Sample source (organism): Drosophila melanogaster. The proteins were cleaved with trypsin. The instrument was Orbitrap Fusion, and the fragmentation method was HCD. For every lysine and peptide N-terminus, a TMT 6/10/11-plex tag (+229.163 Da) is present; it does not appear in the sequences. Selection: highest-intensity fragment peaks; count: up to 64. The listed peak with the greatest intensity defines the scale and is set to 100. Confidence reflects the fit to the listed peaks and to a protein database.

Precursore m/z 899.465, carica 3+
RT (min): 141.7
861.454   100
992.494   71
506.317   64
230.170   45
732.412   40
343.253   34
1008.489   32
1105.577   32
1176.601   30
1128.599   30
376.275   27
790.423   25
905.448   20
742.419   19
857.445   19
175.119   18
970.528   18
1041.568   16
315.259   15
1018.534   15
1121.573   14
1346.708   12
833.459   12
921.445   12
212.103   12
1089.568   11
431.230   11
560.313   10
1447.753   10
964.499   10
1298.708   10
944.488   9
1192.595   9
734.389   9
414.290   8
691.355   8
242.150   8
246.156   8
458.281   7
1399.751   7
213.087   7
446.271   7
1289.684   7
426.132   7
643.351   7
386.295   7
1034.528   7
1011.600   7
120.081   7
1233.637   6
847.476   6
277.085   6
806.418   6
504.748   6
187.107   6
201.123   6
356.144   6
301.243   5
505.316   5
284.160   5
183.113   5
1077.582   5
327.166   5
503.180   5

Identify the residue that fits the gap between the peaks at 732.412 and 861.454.
They sit 129.042 apart, and that matches glutamate (E) (residue mass 129.043).

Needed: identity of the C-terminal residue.
The residue is arginine (R).

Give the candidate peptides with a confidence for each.
IYPEEM(+15.99)IQTGISAIDVMNSIAR
Probability: 99%
Lower-ranked matches: none close

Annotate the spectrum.
175.12 = y(1), 183.11 = int IS-H2O, 201.12 = int IS, 230.17 = whole tag, 242.15 = int IQ, 246.16 = y(2), 277.09 = int EM(+15.99), 315.26 = a(1), 343.25 = b(1), 356.14 = int PEE, 446.27 = y(4), 503.18 = int PEEM(+15.99), 506.32 = b(2), 560.31 = y(5), 691.36 = y(6), 732.41 = b(4), 790.42 = y(7), 833.46 = a(5), 861.45 = b(5), 905.45 = y(8), 944.49 = b(6)-CH4SO, 1008.49 = b(6), 1018.53 = y(9), 1089.57 = y(10), 1121.57 = b(7), 1176.60 = y(11), 1289.68 = y(12), 1346.71 = y(13), 1447.75 = y(14)

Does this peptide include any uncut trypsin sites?
None present.